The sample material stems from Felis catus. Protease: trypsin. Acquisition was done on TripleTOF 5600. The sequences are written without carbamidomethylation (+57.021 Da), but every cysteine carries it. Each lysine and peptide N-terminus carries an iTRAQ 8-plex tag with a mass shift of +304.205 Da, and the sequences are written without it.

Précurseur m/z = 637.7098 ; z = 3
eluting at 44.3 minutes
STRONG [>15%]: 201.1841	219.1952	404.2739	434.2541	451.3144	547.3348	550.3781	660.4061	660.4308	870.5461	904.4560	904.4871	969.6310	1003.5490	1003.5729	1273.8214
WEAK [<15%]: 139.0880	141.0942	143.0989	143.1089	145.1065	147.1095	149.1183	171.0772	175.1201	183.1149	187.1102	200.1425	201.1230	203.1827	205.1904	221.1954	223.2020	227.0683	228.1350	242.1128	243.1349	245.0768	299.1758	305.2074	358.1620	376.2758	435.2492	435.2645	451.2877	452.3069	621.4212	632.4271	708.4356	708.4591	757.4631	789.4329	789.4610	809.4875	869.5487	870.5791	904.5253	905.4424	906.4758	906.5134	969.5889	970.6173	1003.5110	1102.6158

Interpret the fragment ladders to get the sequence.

The precursor's neutral mass is 1910.108 Da, given m/z 637.7098 and charge 3+.

y series, read from the C-terminus, beginning at water plus a proton (19.018):
y1 451.3144: +432.2966 = K(+304.21)
y2 550.3781: +99.0637 = V
y3 621.4212: +71.0431 = A
y4 708.4591: +87.0379 = S
y5 809.4875: +101.0284 = T
Taking the last y ion from MH+ leaves 1101.63 = a gap that this step does not resolve

Reading from the N-terminal end, the b series starts at a proton (1.007):
b1 434.2541: +433.2468 = E with the terminal +304.21
b2 547.3348: +113.0807 = L/I
b3 660.4308: +113.0960 = L/I
b4 789.4610: +129.0302 = E
b5 904.4871: +115.0261 = D
b6 1003.5729: +99.0858 = V

The complement of y 809.4875 lies 99.06 from b 1003.5729: V

matched_peptide = EILEDVVTSAVK; calculated_mass = 1910.119 Da. Telling L from I takes more than these masses.

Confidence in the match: confident
Peak labels: 201.1230 = int VT, 245.0768 = int ED, 434.2541 = b1, 451.3144 = y1, 547.3348 = b2, 550.3781 = y2, 621.4212 = y3, 632.4271 = a3, 660.4308 = b3, 708.4591 = y4, 789.4610 = b4, 809.4875 = y5, 904.4871 = b5, 1003.5729 = b6, 1102.6158 = b7